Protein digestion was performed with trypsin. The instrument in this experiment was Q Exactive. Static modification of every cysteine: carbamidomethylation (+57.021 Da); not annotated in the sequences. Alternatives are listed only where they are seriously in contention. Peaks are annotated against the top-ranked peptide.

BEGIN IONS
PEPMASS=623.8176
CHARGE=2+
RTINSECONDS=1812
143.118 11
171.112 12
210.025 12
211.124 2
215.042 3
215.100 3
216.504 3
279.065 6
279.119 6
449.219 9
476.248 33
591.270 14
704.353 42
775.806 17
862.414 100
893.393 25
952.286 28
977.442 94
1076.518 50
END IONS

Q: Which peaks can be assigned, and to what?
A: 476.248 [y4] | 591.270 [y5] | 704.353 [y6] | 862.414 [y8] | 977.442 [y9] | 1076.518 [y10] | 171.112 [b2] | 143.118 [a2] | 215.100 [int(VD)]

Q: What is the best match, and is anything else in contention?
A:
- AVVDSAIDAETR (near certain, 99%)

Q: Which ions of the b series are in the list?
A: b2.

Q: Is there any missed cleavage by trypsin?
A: Missed cleavages: none.

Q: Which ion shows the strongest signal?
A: Peak at m/z 862.414, assigned y8: the last 8 residues (SAIDAETR), charge 1+.

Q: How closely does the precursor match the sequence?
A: We calculate m/z 623.8173, so the error is +0.4 ppm.